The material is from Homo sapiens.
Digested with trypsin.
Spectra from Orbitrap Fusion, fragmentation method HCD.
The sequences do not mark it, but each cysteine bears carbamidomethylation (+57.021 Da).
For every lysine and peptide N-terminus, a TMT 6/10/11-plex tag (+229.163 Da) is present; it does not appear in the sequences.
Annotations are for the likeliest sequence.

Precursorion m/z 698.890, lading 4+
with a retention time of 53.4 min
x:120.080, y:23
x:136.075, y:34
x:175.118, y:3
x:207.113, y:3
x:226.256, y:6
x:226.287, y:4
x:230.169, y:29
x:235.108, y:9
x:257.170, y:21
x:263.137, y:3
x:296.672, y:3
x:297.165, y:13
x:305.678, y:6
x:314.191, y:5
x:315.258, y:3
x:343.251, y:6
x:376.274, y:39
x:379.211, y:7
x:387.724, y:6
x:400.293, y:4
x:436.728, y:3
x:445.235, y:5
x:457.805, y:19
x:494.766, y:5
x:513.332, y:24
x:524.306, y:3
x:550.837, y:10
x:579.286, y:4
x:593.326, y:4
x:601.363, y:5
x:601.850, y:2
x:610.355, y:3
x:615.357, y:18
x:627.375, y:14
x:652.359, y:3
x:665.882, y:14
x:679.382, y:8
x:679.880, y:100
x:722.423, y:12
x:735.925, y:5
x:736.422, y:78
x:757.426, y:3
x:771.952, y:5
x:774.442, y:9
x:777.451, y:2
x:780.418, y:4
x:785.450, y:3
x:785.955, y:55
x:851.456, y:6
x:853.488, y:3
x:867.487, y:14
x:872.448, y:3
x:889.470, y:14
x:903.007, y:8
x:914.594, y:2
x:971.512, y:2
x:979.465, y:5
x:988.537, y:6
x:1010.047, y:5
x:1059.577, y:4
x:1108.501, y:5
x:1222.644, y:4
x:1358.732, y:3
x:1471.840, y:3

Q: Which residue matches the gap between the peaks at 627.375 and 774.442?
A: A gap of 147.067 fits phenylalanine (F), residue mass 147.068.

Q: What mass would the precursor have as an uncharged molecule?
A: The expression (m/z − 1.00728) × 4 evaluates to 2791.531 Da.

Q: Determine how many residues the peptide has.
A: A total of 18 residues.

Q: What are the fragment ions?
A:
- 376.274: y1
- 513.332: y2
- 257.170: y2^2
- 627.375: y3
- 314.191: y3^2
- 774.442: y4
- 387.724: y4^2
- 889.470: y5
- 445.235: y5^2
- 297.165: y5^3
- 988.537: y6
- 494.766: y6^2
- 1059.577: y7
- 1222.644: y8
- 343.251: b1
- 400.293: b3^2
- 914.594: b4
- 457.805: b4^2
- 550.837: b6^2
- 615.357: b7^2
- 679.880: b8^2
- 1471.840: b9
- 736.422: b9^2
- 785.955: b10^2
- 867.487: b11^2
- 903.007: b12^2
- 1010.047: b14^2
- 610.355: y3-17
- 305.678: y3-17^2
- 379.211: y4-17^2
- 872.448: y5-17
- 436.728: y5-17^2
- 971.512: y6-17
- 315.258: a1
- 207.113: YA-28 internal
- 235.108: YA internal
- 263.137: VY internal
- 120.080: immonium F
- 136.075: immonium Y
- 230.169: tag ion

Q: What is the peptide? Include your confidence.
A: {"IVKDGEEEIVYAVDFNHK": "secure, 99%"}

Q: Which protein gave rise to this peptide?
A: Cleavage and polyadenylation specificity factor subunit 2 (CPSF2, Q9P2I0), residues 162 to 179.